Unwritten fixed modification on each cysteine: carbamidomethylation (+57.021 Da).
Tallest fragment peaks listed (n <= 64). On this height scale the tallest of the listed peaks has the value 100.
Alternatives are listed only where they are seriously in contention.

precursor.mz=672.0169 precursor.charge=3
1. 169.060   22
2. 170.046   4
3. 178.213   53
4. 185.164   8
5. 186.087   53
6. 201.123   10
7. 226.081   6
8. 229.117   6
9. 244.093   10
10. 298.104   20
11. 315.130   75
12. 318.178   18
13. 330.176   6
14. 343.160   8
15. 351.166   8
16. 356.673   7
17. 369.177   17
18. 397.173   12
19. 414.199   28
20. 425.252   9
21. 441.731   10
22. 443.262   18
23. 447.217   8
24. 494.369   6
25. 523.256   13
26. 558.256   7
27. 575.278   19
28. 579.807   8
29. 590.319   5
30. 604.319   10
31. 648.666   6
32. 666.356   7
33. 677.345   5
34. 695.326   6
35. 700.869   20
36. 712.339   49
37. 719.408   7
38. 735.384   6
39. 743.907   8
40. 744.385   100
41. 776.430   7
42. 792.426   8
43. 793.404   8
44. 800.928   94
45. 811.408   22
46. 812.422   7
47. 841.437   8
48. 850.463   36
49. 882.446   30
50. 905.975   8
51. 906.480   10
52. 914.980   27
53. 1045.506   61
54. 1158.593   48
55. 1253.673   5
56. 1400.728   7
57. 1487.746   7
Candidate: ANEVISK[GG]LYAVHQEGNK
P(correct): 99%
Modified residues: a diglycine remnant of ubiquitin on K7
Matched intensity: 82%
Bond coverage: 13 of 16
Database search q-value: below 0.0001
From protein: T-complex protein 1 subunit theta (CCT8, P50990)
Location: 460-476
Species: Homo sapiens
Fragment ions: y12^2 = 744.385, y13^2 = 800.928, b3 = 315.130, y9 = 1045.506, b2 = 186.087, y6 = 712.339, y10 = 1158.593, y14^2 = 850.463, y8 = 882.446, b4 = 414.199, y15^2 = 914.980, b2-NH3 = 169.060, y7 = 811.408, y11^2 = 700.869, b3-NH3 = 298.104, y5 = 575.278, int ISK[GG] = 443.262, y3 = 318.178, y9^2 = 523.256, b4-NH3 = 397.173, y15-H2O^2 isotope = 906.480, int IS = 201.123, y8^2 = 441.731, int NE = 244.093, int ISK[GG]-H2O = 425.252, int NEV = 343.160, y4 = 447.217, y15-H2O^2 = 905.975, y7-H2O = 793.404, y6^2 = 356.673, y5-NH3 = 558.256, y11 = 1400.728, int NE-H2O = 226.081, int EV = 229.117, y12-H2O^2 = 735.384, int SK[GG] = 330.176

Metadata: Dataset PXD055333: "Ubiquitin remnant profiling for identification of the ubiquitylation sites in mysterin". Origin (species): Homo sapiens. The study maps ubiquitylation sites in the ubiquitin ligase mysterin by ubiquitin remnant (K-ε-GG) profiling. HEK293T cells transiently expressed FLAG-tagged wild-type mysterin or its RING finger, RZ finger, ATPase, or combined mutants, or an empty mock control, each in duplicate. The digestion used trypsin. Tandem mass spectra were obtained on Orbitrap Fusion Lumos by means of HCD fragmentation.